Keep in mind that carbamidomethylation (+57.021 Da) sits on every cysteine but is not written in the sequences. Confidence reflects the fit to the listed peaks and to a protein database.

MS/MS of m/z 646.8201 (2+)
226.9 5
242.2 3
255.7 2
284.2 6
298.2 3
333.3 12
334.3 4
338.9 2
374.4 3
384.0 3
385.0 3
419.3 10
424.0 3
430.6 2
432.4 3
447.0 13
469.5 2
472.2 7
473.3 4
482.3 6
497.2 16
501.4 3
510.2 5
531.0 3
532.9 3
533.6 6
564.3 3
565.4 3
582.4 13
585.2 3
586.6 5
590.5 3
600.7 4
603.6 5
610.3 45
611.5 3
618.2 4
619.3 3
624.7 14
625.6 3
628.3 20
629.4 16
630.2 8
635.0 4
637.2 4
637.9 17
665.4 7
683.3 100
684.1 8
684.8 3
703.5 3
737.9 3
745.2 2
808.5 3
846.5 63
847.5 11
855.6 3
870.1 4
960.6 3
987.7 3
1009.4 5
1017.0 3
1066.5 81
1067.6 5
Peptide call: LIGYYPTYM[Oxidation]R
Probability correct: 95%
Elemental formula: C61H89N13O16S
Calculated monoisotopic mass: 1291.6271 Da
Precursor error: -1.1 ppm
Cleavages seen: 5 of 9
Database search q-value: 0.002
What each peak is: 284.2 is b3, 333.3 is y5-H2O^2, 419.3 is a4, 447.0 is b4, 582.4 is a5, 610.3 is b5, 637.9 is parent-H2O^2, 665.4 is y5-H2O, 683.3 is y5, 684.1 is y5 M+1, 808.5 is b7, 846.5 is y6, 847.5 is y6 M+1, 1009.4 is y7, 1066.5 is y8, 1067.6 is y8 M+1

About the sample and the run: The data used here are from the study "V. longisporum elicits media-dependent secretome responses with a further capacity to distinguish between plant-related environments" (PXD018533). Source species: Verticillium longisporum. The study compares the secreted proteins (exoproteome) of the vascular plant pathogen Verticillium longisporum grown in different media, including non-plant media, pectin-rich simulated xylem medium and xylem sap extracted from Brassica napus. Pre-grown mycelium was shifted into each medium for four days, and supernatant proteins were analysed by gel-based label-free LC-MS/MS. Recorded for this sample: strain: Vl43; material: culture supernatant (exoproteome); medium: simulated xylem medium; time: 4 days in test medium after 4 days pre-culture. Enzymatic digestion was performed using trypsin. Fragmentation was carried out by CID, with LTQ Orbitrap Velos as the instrument. Fragments were measured at unit resolution, so match them within 0.5 m/z.